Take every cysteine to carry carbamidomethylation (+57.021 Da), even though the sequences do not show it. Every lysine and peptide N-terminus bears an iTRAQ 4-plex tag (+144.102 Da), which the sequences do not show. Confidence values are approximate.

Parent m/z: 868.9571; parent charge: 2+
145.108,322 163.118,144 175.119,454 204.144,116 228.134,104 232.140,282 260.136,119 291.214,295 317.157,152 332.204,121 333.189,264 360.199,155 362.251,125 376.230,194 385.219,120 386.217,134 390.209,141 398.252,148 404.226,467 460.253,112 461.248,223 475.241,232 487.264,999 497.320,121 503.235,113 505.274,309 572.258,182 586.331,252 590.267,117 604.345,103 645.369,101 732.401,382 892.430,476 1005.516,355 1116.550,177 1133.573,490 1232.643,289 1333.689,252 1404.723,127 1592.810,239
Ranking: {"STATVQICSGSVNLR": "99%"}
Modified residues: only the fixed ones
Calculated mass: 1735.9009 Da
Precursor mass error: -0.7 ppm
Cleavages seen: 10 of 14
Protein: Protein odr-4 homolog (Odr4, Q4PJX1)
Residues: 267-281
Observed mass: 1735.900 Da
Order not fixed by the main ion series: G10-L14
Annotated peaks:
- tag ion, 145.108
- y1, 175.119
- a1, 204.144
- int VQ, 228.134
- b1, 232.140
- b2, 333.189
- a3, 376.230
- y3-NH3, 385.219
- b3-H2O, 386.217
- b3, 404.226
- b4-H2O, 487.264
- b4, 505.274
- b5-H2O, 586.331
- b5, 604.345
- y6, 645.369
- b6, 732.401
- y8, 892.430
- b8, 1005.516
- y10-NH3, 1116.550
- y10, 1133.573
- y11, 1232.643
- y12, 1333.689
- y13, 1404.723

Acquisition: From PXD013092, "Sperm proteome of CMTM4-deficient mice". This sample is of Mus musculus origin. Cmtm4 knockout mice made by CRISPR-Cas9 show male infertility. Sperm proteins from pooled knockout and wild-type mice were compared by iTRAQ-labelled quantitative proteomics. Conditions of this sample: material: sperm; itraq mix: Cmtm4 knockout and wild type. Proteolysis: trypsin. Run on Q Exactive.